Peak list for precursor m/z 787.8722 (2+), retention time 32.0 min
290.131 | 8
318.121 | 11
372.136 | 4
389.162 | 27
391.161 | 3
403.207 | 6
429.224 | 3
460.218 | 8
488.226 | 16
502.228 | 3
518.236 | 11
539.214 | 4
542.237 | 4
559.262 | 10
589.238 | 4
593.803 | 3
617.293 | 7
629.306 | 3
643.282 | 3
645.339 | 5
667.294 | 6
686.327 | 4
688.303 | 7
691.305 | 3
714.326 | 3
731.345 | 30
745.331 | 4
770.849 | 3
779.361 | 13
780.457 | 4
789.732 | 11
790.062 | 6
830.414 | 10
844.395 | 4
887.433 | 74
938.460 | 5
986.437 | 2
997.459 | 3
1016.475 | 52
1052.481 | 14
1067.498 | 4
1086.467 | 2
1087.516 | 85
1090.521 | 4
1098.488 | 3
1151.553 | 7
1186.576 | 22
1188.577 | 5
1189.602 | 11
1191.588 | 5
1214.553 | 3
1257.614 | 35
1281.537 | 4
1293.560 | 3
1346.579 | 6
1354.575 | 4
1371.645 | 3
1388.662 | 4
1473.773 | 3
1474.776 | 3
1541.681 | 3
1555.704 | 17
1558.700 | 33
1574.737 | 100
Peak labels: 403.207 [y3 +MPR], 518.236 [y4 +D], 617.293 [y5 +V], 731.345 [y6 +N], 830.414 [y7 +V], 887.433 [y8 +G], 1016.475 [y9 +E], 1087.516 [y10 +A], 1186.576 [y11 +V], 593.803 [y11^2], 1257.614 [y12 +A], 629.306 [y12^2], 1388.662 [y13 +M], 318.121 [b2 +WM], 389.162 [b3 +A], 488.226 [b4 +V], 559.262 [b5 +A], 688.303 [b6 +E], 745.331 [b7 +G], 844.395 [b8 +V], 714.326 [y6-NH3], 1371.645 [y13-NH3], 686.327 [y13-NH3^2], 290.131 [a2], 779.361 [prec-NH3^2], 1574.737 [prec]
Ranked matches: {"WMAVAEGVNVDMPR": "99%"}
Modifications: none; Theoretical neutral mass: 1573.7381 Da; Share of listed intensity explained: 72%; Organism: Periconia digitata; Cleavage: one end was not made by the enzyme

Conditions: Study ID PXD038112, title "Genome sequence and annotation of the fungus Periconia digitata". The sample analysed here came from Periconia digitata. Sample conditions: strain: Y3 (CNCM I-4278); material: mycelium. Digestion of the proteins employed trypsin. The experiment used timsTOF Pro as its mass spectrometer.